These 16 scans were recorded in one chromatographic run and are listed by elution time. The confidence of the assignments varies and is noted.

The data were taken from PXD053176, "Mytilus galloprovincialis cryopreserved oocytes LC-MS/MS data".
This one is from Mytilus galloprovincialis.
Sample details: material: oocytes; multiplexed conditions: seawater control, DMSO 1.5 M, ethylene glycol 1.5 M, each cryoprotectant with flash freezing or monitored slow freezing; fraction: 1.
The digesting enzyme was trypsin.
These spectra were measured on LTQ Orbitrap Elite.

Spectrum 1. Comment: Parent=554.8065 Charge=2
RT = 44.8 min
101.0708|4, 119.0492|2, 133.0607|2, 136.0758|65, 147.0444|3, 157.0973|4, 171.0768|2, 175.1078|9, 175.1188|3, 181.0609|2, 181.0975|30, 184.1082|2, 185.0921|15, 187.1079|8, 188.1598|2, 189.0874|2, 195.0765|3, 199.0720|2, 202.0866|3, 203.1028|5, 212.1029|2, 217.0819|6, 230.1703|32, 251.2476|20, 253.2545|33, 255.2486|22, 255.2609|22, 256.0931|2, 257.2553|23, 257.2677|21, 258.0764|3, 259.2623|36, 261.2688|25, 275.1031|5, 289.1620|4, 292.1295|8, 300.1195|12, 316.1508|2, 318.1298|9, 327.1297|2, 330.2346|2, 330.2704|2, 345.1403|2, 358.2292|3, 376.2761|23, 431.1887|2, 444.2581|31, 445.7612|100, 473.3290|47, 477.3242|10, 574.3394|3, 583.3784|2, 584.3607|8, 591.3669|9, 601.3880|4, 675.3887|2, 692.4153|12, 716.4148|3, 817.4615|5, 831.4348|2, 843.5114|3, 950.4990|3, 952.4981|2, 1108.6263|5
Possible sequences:
1. TTDVTNTK(+229.16) (prob. 90%)
Mods: a TMT 6/10/11-plex tag on K8 | Theoretical neutral mass: 1107.5975 Da | Bond coverage: 6 of 7
Labelled peaks:
a2 175.1078
b2-H2O 185.0921
b2 203.1028
tag ion 230.1703
b3-H2O 300.1195
b3 318.1298
y1 376.2761
y2 477.3242
y3-NH3 574.3394
y3 591.3669
y4-NH3 675.3887
y4 692.4153

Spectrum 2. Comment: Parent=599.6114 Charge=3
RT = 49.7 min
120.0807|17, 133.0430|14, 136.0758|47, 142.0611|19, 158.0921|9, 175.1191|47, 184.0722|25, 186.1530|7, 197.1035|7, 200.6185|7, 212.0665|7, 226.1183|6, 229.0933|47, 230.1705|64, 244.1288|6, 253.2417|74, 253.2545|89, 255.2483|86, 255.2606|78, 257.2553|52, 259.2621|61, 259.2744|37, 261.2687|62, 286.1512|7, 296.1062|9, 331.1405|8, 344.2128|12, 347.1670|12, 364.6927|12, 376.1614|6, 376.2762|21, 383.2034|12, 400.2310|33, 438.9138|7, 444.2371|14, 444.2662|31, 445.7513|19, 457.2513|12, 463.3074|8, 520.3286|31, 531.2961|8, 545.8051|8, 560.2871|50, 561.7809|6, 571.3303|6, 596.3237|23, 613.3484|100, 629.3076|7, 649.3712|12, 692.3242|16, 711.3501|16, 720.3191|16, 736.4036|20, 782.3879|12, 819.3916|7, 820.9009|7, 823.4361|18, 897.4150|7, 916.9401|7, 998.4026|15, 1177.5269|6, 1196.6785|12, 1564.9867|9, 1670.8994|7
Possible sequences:
1. (+229.16)-NTDC(+57.02)YDAN(+0.98)GRPQR (prob. 90%)
Mods: a TMT 6/10/11-plex tag on the N-terminus, carbamidomethylation on C4 and deamidation on N8 | Theoretical neutral mass: 1795.8111 Da | Bond coverage: 8 of 12
Labelled peaks:
imm. C(cam) 133.0430
imm. Y 136.0758
y1-NH3 158.0921
y1 175.1191
y3 2+ 200.6185
tag ion 230.1705
y2-NH3 286.1512
b1 344.2128
y6 2+ 364.6927
y3-NH3 383.2034
y3 400.2310
b3 560.2871
y5-NH3 596.3237
y5 613.3484
a4 692.3242
y6-NH3 711.3501
b4 720.3191
y7-NH3 782.3879
y8-NH3 897.4150
b6 998.4026

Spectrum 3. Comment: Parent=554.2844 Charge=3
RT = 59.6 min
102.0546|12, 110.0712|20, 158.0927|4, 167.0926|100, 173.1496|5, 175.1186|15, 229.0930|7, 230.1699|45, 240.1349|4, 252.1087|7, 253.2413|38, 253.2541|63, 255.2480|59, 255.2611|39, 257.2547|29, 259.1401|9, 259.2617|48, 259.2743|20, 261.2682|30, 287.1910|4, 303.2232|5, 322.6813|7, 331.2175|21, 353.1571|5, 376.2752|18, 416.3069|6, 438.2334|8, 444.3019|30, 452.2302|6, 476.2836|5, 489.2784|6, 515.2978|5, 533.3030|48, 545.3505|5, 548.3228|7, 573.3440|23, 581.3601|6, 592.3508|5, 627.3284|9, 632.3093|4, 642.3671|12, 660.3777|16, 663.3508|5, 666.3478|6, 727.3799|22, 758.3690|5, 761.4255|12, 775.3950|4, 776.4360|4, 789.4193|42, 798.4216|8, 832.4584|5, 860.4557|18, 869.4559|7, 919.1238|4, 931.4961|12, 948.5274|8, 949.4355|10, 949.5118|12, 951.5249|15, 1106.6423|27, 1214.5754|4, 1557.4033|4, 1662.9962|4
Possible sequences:
1. (+229.16)-TIHEADTDGDK(+229.16) isolated at M+1 (prob. 60%)
2. another sequence or form (prob. 40%)
Labelled peaks:
imm. E 102.0546
imm. H 110.0712
tag ion 230.1699
a1 303.2232
b1 331.2175
y1 376.2752
a2 416.3069
b2 444.3019
y3 548.3228
b3 581.3601
y4 663.3508

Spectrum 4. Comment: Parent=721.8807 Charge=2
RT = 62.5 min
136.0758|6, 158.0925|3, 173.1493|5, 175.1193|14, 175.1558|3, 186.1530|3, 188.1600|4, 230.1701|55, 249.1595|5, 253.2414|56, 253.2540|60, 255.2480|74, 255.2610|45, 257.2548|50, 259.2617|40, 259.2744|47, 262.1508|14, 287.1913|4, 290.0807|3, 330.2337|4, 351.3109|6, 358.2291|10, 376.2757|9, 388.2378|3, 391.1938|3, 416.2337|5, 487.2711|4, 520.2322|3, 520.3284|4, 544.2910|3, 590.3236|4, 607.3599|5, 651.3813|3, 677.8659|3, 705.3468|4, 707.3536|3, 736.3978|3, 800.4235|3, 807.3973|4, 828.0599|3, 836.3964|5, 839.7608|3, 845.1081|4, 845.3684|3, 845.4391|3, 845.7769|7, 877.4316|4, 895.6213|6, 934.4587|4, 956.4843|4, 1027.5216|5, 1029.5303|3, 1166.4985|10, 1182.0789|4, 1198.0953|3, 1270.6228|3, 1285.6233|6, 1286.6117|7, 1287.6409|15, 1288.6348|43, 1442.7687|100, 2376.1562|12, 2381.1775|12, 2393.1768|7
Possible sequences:
1. (+229.16)-GEAGYESGSK(+229.16) (prob. 90%)
Mods: a TMT 6/10/11-plex tag on the N-terminus and a TMT 6/10/11-plex tag on K10 | Theoretical neutral mass: 1441.7455 Da | Bond coverage: 8 of 9
Labelled peaks:
imm. Y 136.0758
tag ion 230.1701
b1 287.1913
y1 376.2757
a2 388.2378
b2 416.2337
b3 487.2711
y3 520.3284
b4 544.2910
y4 607.3599
b5 707.3536
y5 736.3978
b6 836.3964
y7 956.4843
y8 1027.5216

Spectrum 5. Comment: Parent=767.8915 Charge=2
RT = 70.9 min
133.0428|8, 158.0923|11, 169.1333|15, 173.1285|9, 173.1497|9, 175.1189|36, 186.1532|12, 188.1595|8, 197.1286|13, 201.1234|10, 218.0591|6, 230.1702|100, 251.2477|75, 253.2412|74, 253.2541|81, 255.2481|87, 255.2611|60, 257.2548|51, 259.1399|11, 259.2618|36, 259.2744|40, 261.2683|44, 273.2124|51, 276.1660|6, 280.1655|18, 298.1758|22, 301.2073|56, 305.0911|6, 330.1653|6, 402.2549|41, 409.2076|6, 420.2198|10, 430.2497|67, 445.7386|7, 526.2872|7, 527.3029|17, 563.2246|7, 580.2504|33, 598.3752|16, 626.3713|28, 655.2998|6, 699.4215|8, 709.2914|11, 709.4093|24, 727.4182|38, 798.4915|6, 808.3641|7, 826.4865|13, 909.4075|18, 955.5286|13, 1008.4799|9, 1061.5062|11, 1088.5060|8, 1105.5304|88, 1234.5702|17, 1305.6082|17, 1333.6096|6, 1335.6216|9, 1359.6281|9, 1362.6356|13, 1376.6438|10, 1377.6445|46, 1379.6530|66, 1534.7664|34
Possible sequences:
1. (+229.16)-AEPVTVEC(+57.02)GSTR (prob. 99%)
Mods: a TMT 6/10/11-plex tag on the N-terminus and carbamidomethylation on C8 | Theoretical neutral mass: 1533.7660 Da | Bond coverage: 10 of 11
Labelled peaks:
imm. C(cam) 133.0428
y1-NH3 158.0923
y1 175.1189
tag ion 230.1702
y2-NH3 259.1399
a1 273.2124
y2 276.1660
int PVT-H2O 280.1655
int PVT 298.1758
b1 301.2073
int C(+57.02)GS 305.0911
int TVE 330.1653
a2 402.2549
y4 420.2198
b2 430.2497
int PVTVE 526.2872
b3 527.3029
y5-NH3 563.2246
y5 580.2504
a4 598.3752
b4 626.3713
a5 699.4215
y6 709.2914
b5-H2O 709.4093
b5 727.4182
a6 798.4915
y7 808.3641
b6 826.4865
y8 909.4075
b7 955.5286
y9 1008.4799
y10-NH3 1088.5060
y10 1105.5304
y11 1234.5702
prec 1534.7664

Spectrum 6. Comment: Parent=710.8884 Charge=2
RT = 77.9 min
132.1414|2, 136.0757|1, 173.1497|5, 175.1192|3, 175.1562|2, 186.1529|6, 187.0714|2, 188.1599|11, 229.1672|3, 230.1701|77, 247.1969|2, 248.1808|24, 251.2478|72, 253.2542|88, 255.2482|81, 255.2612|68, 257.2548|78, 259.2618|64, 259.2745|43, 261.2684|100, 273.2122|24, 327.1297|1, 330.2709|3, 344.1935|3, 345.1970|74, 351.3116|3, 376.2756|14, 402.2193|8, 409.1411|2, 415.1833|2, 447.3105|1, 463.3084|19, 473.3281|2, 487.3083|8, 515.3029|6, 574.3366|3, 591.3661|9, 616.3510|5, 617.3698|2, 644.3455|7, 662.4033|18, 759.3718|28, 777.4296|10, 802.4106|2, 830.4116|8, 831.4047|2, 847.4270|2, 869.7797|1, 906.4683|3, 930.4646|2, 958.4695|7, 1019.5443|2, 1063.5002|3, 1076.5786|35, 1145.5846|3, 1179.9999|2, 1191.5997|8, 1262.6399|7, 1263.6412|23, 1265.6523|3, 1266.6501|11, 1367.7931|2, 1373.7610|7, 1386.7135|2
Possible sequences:
1. (+229.16)-N(+0.98)GLEDAQSK(+229.16) (prob. 99%)
Mods: a TMT 6/10/11-plex tag on the N-terminus, deamidation on N1 and a TMT 6/10/11-plex tag on K9 | Theoretical neutral mass: 1419.7611 Da | Bond coverage: 8 of 8
Labelled peaks:
tag ion 230.1701
b1 345.1970
y1 376.2756
b2 402.2193
int GLED 415.1833
y2 463.3084
a3 487.3083
b3 515.3029
y3-NH3 574.3366
y3 591.3661
a4 616.3510
b4 644.3455
y4 662.4033
b5 759.3718
y5 777.4296
a6 802.4106
b6 830.4116
y6 906.4683
b7 958.4695
y8 1076.5786

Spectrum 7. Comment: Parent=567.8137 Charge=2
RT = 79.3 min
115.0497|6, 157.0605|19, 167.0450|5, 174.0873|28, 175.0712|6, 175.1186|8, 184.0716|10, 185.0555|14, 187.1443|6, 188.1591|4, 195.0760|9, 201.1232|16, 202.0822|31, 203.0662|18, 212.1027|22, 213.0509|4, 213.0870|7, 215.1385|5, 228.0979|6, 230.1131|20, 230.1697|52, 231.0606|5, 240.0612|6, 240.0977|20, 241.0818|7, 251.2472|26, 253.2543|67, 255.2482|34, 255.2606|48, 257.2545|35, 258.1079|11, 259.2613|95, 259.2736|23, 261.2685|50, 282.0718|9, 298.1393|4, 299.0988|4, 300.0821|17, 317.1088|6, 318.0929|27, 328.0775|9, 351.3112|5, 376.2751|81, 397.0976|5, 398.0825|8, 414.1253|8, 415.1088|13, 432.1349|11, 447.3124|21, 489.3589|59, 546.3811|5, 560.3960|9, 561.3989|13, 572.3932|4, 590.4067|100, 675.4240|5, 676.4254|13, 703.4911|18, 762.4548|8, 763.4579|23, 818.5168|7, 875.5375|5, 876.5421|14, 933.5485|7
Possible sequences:
1. NSDDITLK(+229.16) (prob. 99%)
Mods: a TMT 6/10/11-plex tag on K8 | Theoretical neutral mass: 1133.6131 Da | Bond coverage: 6 of 7
Labelled peaks:
a2 174.0873
b2-H2O 184.0716
b2-NH3 185.0555
b2 202.0822
tag ion 230.1697
b3-H2O 299.0988
b3-NH3 300.0821
b3 317.1088
int SDD 318.0929
y1 376.2751
b4-H2O 414.1253
b4-NH3 415.1088
b4 432.1349
y2 489.3589
y3-H2O 572.3932
y3 590.4067
y4 703.4911
y5 818.5168
y6 933.5485

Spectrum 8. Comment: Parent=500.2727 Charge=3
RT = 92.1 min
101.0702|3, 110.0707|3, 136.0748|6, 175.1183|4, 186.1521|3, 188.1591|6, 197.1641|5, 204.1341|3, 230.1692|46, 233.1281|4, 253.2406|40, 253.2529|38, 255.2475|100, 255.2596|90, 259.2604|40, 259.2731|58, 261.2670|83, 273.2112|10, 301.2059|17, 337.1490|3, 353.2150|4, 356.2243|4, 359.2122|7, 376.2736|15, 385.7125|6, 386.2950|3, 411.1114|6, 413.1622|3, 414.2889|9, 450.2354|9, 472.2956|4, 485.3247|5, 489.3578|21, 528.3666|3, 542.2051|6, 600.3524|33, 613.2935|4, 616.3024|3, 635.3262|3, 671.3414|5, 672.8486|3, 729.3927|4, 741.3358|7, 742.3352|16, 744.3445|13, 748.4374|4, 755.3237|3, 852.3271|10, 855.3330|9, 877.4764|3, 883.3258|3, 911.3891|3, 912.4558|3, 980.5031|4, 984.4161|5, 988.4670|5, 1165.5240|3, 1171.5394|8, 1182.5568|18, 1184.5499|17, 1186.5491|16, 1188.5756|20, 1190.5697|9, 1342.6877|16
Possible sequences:
1. (+229.16)-ALADEGSDIK(+229.16) and a sodium ion in place of a proton (+21.982 Da), position not fixed by the fragments (prob. 40%)
2. another sequence or form (prob. 60%)
Labelled peaks:
tag ion 230.1692
a1 273.2112
b1 301.2059
y1 376.2736
y5 2+ 385.7125
a2 386.2950
b2 414.2889
y6 2+ 450.2354
b3 485.3247
y2 489.3578
b4 600.3524
b5 729.3927

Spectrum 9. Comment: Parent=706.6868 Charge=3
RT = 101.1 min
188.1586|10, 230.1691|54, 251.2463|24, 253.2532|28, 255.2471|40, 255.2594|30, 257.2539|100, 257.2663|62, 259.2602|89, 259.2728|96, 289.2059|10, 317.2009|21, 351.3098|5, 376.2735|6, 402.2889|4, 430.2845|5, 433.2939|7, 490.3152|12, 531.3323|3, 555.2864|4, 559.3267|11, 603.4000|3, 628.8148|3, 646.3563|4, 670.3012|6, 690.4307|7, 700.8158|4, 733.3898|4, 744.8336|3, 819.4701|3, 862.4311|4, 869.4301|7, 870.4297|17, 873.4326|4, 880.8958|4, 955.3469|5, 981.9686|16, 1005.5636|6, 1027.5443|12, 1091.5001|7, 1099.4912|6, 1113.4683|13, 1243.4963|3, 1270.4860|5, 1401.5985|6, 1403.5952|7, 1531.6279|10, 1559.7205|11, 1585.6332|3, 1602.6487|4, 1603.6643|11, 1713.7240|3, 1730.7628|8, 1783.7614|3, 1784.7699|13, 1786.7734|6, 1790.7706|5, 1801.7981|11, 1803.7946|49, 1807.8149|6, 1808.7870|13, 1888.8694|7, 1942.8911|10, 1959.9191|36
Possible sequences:
1. (+229.16)-SIESSENDSVESIGGK(+229.16) with a sodium ion in place of a proton (+21.982 Da); the site is not settled (prob. 40%)
2. another sequence or form (prob. 60%)
Labelled peaks:
tag ion 230.1691
a1 289.2059
b1 317.2009
y1 376.2735
a2 402.2889
b2 430.2845
y2 433.2939
y3 490.3152
a3 531.3323
b3 559.3267
y4 603.4000
y10 2+ 628.8148
b4 646.3563
y5 690.4307
b5 733.3898
y6 819.4701
b6 862.4311
y8 1005.5636
y13 1559.7205

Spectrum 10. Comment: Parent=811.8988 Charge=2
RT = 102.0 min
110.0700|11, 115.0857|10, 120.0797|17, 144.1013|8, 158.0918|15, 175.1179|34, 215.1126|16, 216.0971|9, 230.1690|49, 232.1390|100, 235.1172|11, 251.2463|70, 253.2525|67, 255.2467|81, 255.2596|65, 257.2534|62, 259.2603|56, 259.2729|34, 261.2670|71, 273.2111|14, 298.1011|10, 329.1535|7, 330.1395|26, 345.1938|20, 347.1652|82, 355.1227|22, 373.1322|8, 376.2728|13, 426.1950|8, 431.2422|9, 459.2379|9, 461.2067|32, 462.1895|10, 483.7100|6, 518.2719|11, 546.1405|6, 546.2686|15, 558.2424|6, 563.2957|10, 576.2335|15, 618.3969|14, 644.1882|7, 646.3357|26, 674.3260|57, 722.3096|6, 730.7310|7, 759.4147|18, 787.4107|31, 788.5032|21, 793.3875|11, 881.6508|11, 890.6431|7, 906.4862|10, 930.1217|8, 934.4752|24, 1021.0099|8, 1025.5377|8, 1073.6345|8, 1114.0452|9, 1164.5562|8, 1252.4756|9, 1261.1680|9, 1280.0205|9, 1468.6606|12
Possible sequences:
1. (+229.16)-DNSQLFINN(+0.98)N(+0.98)GR (prob. 95%)
2. (+229.16)-DNSQLFIN(+0.98)NN(+0.98)GR (prob. 5%)
The site of the modification is ambiguous.
Mods: a TMT 6/10/11-plex tag on the N-terminus, deamidation on N9 and deamidation on N10 | Theoretical neutral mass: 1621.7899 Da | Bond coverage: 11 of 11
Labelled peaks under the best match:
imm. F 120.0797
y1-NH3 158.0918
y1 175.1179
y2-NH3 215.1126
tag ion 230.1690
y2 232.1390
y3-H2O 329.1535
y3-NH3 330.1395
b1 345.1938
y3 347.1652
a2 431.2422
b2 459.2379
y4 462.1895
a3 518.2719
b3 546.2686
y5 576.2335
a4 646.3357
b4 674.3260
a5 759.4147
b5 787.4107
a6 906.4862
b6 934.4752
y10 1164.5562

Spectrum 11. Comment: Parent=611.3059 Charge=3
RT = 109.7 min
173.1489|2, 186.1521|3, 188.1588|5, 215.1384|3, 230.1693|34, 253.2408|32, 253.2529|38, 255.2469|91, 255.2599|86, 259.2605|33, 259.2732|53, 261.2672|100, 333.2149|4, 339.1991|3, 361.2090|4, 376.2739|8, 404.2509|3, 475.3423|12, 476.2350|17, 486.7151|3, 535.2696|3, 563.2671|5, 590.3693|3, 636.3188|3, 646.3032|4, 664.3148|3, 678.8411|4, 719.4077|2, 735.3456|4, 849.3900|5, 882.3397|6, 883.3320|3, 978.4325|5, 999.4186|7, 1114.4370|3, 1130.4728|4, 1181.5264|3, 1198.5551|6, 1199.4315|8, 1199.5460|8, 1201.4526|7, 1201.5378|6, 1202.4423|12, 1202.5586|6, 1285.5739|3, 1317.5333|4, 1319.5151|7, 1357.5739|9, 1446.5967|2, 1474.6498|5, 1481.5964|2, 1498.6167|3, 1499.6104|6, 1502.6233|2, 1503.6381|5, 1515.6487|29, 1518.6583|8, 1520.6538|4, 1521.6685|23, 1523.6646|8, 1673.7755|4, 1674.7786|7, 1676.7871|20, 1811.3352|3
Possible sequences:
1. (+229.16)-MDSTANEIEDVK(+229.16) and a sodium ion in place of a proton (+21.982 Da), position not fixed by the fragments (prob. 40%)
2. another sequence or form (prob. 60%)
Labelled peaks:
tag ion 230.1693
a1 333.2149
b1 361.2090
y1 376.2739
y2 475.3423
b2 476.2350
a3 535.2696
b3 563.2671
y3 590.3693
a4 636.3188
b4-H2O 646.3032
b4 664.3148
y10 2+ 678.8411
b5 735.3456
b6 849.3900
b7 978.4325
b10 1357.5739

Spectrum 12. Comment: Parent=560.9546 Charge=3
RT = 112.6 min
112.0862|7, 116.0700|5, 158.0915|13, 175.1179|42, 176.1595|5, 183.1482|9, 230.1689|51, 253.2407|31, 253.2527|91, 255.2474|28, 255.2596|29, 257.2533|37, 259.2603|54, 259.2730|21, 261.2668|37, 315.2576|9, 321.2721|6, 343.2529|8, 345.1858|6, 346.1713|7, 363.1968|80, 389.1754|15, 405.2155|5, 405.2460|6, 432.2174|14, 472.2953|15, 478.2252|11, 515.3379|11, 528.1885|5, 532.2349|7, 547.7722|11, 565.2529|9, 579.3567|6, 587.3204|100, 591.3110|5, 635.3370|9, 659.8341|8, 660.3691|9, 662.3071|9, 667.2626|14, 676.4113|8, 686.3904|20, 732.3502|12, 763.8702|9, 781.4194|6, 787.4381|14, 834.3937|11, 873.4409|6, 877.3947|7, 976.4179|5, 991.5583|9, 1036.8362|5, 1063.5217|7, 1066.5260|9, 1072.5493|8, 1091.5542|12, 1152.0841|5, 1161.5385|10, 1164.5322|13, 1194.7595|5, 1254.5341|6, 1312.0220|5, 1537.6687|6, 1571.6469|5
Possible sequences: none found

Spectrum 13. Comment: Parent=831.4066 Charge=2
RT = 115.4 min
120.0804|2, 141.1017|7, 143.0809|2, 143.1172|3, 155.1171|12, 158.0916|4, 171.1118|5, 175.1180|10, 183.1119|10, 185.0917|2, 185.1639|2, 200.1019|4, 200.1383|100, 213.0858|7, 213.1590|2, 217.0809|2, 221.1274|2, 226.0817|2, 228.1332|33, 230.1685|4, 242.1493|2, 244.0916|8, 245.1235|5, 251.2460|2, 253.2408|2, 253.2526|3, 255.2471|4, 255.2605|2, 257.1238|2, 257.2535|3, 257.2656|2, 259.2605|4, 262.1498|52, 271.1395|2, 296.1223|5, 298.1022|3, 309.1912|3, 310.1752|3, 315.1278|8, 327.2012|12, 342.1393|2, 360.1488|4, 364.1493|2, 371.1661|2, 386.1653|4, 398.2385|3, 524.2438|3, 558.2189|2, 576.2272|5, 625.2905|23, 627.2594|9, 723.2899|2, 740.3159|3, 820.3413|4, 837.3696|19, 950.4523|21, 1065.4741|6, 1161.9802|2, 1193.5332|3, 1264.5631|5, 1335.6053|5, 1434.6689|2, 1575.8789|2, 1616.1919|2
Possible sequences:
1. NIVAAQDLPDTFDSR (prob. 99%)
Mods: none | Theoretical neutral mass: 1660.8057 Da | Bond coverage: 12 of 14
Labelled peaks:
imm. F 120.0804
int AA 143.0809
int VA-CO 143.1172
y1-NH3 158.0916
int VA 171.1118
y1 175.1180
int PD-CO 185.0917
int IV-CO 185.1639
int AQ 200.1019
a2 200.1383
int PD 213.0858
int IV 213.1590
int DT 217.0809
b2 228.1332
int VAA 242.1493
int QD 244.0916
y2-NH3 245.1235
y2 262.1498
int AAQ 271.1395
b3-H2O 309.1912
b3-NH3 310.1752
int AQD 315.1278
b3 327.2012
y3-NH3 360.1488
int DTF 364.1493
int AAQD 386.1653
b4 398.2385
y4 524.2438
int PDTFD 576.2272
y5 625.2905
y6-NH3 723.2899
y6 740.3159
y7-NH3 820.3413
y7 837.3696
y8 950.4523
y9 1065.4741
y10 1193.5332
y11 1264.5631
y12 1335.6053
y13 1434.6689

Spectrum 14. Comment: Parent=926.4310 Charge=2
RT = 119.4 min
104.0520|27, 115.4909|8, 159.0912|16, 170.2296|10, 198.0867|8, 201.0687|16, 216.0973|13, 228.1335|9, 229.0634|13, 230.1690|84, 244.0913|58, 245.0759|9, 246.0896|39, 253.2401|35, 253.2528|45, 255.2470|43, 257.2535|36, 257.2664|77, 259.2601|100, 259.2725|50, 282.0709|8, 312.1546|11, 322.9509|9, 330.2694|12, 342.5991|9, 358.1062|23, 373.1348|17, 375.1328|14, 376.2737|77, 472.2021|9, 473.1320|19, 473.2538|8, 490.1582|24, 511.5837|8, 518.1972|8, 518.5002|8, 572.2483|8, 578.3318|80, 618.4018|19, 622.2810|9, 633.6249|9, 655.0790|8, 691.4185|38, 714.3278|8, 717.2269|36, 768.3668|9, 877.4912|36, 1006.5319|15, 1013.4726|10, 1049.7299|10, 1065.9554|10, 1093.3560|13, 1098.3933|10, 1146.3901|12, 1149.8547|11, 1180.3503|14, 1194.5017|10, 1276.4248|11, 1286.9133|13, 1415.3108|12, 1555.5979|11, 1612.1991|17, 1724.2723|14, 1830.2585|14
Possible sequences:
1. MNEDINEEWISDK(+229.16) (prob. 99%)
Mods: a TMT 6/10/11-plex tag on K13 | Theoretical neutral mass: 1850.8559 Da | Bond coverage: 8 of 12
Labelled peaks:
imm. M 104.0520
imm. W 159.0912
b2-NH3 229.0634
tag ion 230.1690
b2 246.0896
b3-NH3 358.1062
int NEE 373.1348
b3 375.1328
y1 376.2737
int NEDI 472.2021
b4-NH3 473.1320
b4 490.1582
y3 578.3318
y4 691.4185
y5 877.4912
y6 1006.5319

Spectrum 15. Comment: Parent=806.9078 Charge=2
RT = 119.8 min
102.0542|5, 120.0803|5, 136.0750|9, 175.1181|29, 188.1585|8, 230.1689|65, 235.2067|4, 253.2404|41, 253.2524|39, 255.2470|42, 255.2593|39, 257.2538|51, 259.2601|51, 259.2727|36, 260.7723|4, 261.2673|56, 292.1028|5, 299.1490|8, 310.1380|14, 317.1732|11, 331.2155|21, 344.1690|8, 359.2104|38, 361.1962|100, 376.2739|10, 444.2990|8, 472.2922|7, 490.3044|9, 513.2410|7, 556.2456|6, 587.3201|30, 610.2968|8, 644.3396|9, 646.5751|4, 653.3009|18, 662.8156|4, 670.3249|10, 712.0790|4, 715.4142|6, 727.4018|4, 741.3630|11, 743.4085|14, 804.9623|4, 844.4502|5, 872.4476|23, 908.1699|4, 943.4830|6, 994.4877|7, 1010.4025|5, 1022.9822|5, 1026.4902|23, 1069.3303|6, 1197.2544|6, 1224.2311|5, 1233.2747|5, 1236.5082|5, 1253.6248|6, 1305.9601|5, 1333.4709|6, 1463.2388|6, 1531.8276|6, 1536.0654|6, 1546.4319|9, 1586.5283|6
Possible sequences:
1. (+229.16)-ELN(+0.98)GVEAPPDWR (prob. 99%)
Mods: a TMT 6/10/11-plex tag on the N-terminus and deamidation on N3 | Theoretical neutral mass: 1611.8096 Da | Bond coverage: 9 of 11
Labelled peaks:
imm. E 102.0542
y1 175.1181
tag ion 230.1689
int PPD 310.1380
a1 331.2155
y2-NH3 344.1690
b1 359.2104
y2 361.1962
a2 444.2990
b2 472.2922
y4-NH3 556.2456
b3 587.3201
b4 644.3396
y5-NH3 653.3009
y5 670.3249
a5 715.4142
y6 741.3630
b5 743.4085
a6 844.4502
b6 872.4476
b7 943.4830
y9 1026.4902

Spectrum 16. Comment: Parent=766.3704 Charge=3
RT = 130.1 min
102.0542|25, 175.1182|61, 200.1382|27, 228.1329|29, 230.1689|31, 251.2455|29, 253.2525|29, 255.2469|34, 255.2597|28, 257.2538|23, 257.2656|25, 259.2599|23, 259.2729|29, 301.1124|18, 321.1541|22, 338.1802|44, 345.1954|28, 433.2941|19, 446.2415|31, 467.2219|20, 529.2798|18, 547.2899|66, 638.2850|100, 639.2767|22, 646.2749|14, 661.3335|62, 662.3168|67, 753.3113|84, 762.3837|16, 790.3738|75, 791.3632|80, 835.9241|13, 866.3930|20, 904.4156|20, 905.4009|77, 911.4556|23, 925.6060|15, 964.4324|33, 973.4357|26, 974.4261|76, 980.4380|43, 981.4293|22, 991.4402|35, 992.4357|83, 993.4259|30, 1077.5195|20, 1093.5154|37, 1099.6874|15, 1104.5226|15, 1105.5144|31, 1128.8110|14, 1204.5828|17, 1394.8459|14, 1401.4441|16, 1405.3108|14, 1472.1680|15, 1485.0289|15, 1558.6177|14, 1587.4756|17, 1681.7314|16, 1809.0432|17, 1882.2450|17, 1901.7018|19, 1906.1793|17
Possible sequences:
1. (+229.16)-DTTNEN(+0.98)SLVLNIN(+0.98)GNEYR (prob. 70%)
2. (+229.16)-DTTN(+0.98)ENSLVLNIN(+0.98)GNEYR (prob. 20%)
The site of the modification is ambiguous.
Labelled peaks under the best match:
imm. E 102.0542
y1 175.1182
int LN-CO 200.1382
int LN 228.1329
tag ion 230.1689
int GNE 301.1124
y2-NH3 321.1541
y2 338.1802
b1 345.1954
b2 446.2415
y3 467.2219
b3-H2O 529.2798
b3 547.2899
y5 638.2850
b4 661.3335
y6 753.3113
a5 762.3837
b5 790.3738
y7 866.3930
b6 905.4009
a7 964.4324
b7-H2O 974.4261
y8 980.4380
b7 992.4357
a8 1077.5195
y9 1093.5154
b8 1105.5144
b9 1204.5828